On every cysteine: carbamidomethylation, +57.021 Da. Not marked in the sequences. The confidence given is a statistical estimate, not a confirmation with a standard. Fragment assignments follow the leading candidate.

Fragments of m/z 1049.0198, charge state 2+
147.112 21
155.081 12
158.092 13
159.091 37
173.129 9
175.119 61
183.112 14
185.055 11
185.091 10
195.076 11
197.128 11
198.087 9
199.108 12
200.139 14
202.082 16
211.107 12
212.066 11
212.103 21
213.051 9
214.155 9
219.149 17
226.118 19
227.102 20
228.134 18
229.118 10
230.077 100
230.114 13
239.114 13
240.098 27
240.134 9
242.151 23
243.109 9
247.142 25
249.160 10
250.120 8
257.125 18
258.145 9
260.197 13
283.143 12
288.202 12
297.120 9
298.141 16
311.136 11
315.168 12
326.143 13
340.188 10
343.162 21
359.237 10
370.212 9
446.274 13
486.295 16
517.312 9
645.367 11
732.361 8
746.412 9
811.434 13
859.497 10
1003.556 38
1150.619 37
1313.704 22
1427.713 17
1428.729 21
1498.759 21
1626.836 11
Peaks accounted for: 175.119: y1 +R | 288.202: y2 +I | 359.237: y3 +A | 446.274: y4 +S | 517.312: y5 +A | 645.367: y6 +Q | 746.412: y7 +T | 859.497: y8 +L | 1003.556: y10 +GS | 1150.619: y11 +F | 1313.704: y12 +Y | 1427.713: y13 +N | 1498.759: y14 +A | 1626.836: y15 +Q | 230.077: b2 +DN | 343.162: b3 +I | 158.092: y1-NH3 | 212.066: b2-H2O | 213.051: b2-NH3 | 202.082: a2 | 315.168: a3 | 200.139: int. NI-CO | 212.103: int. TQ-H2O | 214.155: int. IQ-CO | 228.134: int. NI | 230.114: int. TQ | 240.134: int. GSL-H2O | 242.151: int. IQ | 257.125: int. QQ | 258.145: int. GSL
Putative peptide: DNIQQANYFGSLTQASAIR (very strong)
Mass error: -1.7 ppm
Bonds covered: 16 of 18
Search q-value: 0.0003
Precursor neutral mass: 2096.025 Da
Residues whose order the peaks leave open: D1-N2, G10-S11

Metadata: Enzymatic digestion was performed using trypsin. MS2 fragmentation method: HCD.